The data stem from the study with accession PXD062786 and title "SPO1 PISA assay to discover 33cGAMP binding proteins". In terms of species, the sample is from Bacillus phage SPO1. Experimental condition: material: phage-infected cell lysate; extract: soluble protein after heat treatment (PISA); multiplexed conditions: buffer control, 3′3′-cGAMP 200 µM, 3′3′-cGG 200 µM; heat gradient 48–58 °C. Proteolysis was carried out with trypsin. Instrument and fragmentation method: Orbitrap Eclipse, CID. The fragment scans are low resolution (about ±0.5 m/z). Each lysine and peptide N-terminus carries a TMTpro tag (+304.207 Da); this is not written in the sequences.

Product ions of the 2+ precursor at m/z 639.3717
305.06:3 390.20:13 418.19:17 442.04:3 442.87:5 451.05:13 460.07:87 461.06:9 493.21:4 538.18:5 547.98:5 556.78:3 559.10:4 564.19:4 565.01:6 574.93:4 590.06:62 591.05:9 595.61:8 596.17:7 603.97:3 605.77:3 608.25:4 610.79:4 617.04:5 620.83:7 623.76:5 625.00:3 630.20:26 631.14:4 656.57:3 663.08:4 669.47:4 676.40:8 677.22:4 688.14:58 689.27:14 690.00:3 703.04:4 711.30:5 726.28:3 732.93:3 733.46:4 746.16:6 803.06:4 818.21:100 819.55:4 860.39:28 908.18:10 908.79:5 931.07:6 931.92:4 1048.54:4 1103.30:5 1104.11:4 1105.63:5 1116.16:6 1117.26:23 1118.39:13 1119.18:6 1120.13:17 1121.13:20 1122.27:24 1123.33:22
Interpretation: IGDLDLTAR (confident, 99%)
Mods: only the fixed ones
Precursor error: -1.8 ppm
Explained intensity: 56%
Cleavages seen: 4 of 8
Residues the ladder does not order: G2-D3, L4-D5, L6-A8
Fragment annotation: {"a1": 390.20, "b1": 418.19, "y4-18": 442.04, "y4": 460.07, "y4 13C": 461.06, "b3": 590.06, "b3 13C": 591.05, "prec-18^2": 630.20, "y6": 688.14, "y6 13C": 689.27, "b5": 818.21, "y8": 860.39, "b8": 1103.30}